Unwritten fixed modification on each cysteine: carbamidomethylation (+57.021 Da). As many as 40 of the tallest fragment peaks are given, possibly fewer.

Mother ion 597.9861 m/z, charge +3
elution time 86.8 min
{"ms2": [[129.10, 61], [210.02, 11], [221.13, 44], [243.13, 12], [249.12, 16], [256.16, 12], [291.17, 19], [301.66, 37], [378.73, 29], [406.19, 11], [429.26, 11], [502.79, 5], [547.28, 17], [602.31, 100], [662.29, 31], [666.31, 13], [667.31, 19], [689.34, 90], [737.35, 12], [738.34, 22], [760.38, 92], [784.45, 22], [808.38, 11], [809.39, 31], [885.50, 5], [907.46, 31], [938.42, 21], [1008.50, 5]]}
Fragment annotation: 291.17 is y3, 406.19 is y4, 602.31 is y6, 301.66 is y6++, 689.34 is y7, 760.38 is y8, 907.46 is y9, 1008.50 is y10, 784.45 is b7, 885.50 is b8, 129.10 is y1-H2O, 221.13 is internal-TF-CO, 249.12 is internal-TF
Match: KIKEEGVTFASPVDGSK [high, 90%]
Cleavages seen: 7 of 16 | Organism: Pseudomonas putida | Order not shown by the fragments: K1-V7, P12-V13, G15-K17
Probably mixed in: AAIEAAGGKFEE (2+, m/z 596.79): 256.16 is b3, 666.31 is y6, 737.35 is y7, 808.38 is y8

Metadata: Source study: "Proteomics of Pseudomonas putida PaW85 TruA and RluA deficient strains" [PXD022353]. The sample under study is from Pseudomonas putida KT2440. Recorded for this sample: strain: PaW85 (KT2440 isogenic); material: whole cells; genotype: wild type; medium: M9 glucose + casamino acids; time: mid-log phase. Digest: trypsin. Instrument used: LTQ Orbitrap XL.